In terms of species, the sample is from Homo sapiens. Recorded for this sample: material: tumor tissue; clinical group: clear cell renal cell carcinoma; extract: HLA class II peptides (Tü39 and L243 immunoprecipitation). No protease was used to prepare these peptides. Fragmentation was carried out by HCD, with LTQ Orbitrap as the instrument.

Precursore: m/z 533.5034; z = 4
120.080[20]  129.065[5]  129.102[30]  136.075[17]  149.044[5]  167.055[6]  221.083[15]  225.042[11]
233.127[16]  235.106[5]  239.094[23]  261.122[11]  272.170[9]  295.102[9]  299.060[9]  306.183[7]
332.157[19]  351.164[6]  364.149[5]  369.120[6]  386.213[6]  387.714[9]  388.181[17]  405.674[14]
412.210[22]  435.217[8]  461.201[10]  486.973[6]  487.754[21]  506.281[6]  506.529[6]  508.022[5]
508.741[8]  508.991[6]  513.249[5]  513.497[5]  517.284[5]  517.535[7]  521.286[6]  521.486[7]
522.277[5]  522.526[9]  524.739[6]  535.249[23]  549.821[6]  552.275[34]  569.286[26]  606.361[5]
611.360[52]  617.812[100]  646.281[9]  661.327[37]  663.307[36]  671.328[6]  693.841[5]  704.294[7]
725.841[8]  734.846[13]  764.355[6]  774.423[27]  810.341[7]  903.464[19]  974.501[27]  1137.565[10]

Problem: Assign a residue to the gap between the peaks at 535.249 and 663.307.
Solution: The residue matching the gap of 128.058 is glutamine (Q), residue mass 128.059.

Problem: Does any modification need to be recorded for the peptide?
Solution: Yes, it is modified: oxidation on M7.

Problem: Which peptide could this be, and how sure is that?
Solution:
* KSGDFQM(+15.99)SPYAEYPKNPR | 99%

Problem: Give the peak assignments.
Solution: 272.170: y2 | 386.213: y3 | 611.360: y5 | 306.183: y5(2+) | 774.423: y6 | 387.714: y6(2+) | 903.464: y7 | 974.501: y8 | 487.754: y8(2+) | 1137.565: y9 | 569.286: y9(2+) | 617.812: y10(2+) | 412.210: y10(3+) | 661.327: y11(2+) | 734.846: y12(2+) | 388.181: b4 | 535.249: b5 | 663.307: b6 | 332.157: b6(2+) | 810.341: b7 | 405.674: b7(2+) | 725.841: y12-H2O(2+) | 646.281: b6-NH3 | 233.127: int(PY-CO) | 235.106: int(YA) | 261.122: int(PY) | 364.149: int(YAE) | 461.201: int(PYAE) | 120.080: immonium F | 136.075: immonium Y

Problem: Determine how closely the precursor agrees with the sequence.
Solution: Since the calculated m/z is 533.5033, the error works out to +0.2 ppm.